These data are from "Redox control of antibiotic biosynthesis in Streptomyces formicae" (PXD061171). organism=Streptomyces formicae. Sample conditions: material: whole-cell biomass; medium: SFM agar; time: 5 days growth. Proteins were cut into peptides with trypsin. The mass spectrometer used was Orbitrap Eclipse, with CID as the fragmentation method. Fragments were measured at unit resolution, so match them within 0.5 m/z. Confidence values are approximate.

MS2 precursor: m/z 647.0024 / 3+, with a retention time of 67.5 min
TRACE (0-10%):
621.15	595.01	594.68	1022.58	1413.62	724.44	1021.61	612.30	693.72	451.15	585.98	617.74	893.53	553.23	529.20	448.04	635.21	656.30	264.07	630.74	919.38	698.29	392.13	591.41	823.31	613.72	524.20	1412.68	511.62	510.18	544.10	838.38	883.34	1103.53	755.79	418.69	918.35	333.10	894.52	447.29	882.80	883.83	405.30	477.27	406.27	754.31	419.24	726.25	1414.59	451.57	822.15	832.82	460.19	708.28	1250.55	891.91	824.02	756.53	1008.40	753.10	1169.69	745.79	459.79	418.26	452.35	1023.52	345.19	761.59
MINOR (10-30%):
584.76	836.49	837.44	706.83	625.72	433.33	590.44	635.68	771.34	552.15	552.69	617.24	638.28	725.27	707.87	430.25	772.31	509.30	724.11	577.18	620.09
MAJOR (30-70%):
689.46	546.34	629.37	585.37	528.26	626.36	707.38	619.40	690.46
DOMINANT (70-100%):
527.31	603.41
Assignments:
| m/z | ion |
|---|---|
| 333.10 | y3+ +GTR |
| 430.25 | y4+ +P |
| 527.31 | y5+ +P |
| 656.30 | y6+ +E |
| 771.34 | y7+ +D |
| 918.35 | y8+ +M(+15.99) |
| 459.79 | y8++ |
| 1103.53 | y10+ +GQ |
| 552.15 | y10++ |
| 1250.55 | y11+ +F |
| 625.72 | y11++ |
| 477.27 | b2+ +(+304.21)-TA |
| 590.44 | b3+ +L |
| 689.46 | b4+ +V |
| 836.49 | b5+ +F |
| 893.53 | b6+ +G |
| 1021.61 | b7+ +Q |
| 584.76 | b8++ +M(+15.99) |
| 1412.68 | b10+ +DE |
| 706.83 | b10++ |
| 509.30 | y5-H2O+ |
| 638.28 | y6-H2O+ |
| 754.31 | y7-NH3+ |
| 617.24 | y11-NH3++ or y11-H2O++ |
| 510.18 | y5-H2O+ isotope |
| 528.26 | y5+ isotope |
| 591.41 | b3+ isotope |
| 690.46 | b4+ isotope |
| 894.52 | b6+ isotope |
Possible peptides:
* (+304.21)-TALVFGQM(+15.99)DEPPGTR: 99%
Mods: a TMTpro tag on the N-terminus and oxidation on M8
Elemental formula: C78[13C]7H136N20[15N]2O27S
Monoisotopic mass: 1937.9842 Da
Matched intensity: 40%
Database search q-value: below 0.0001
Protein's organism: Streptomyces formicae
Residues whose order the peaks leave open: T1-A2, G13-R15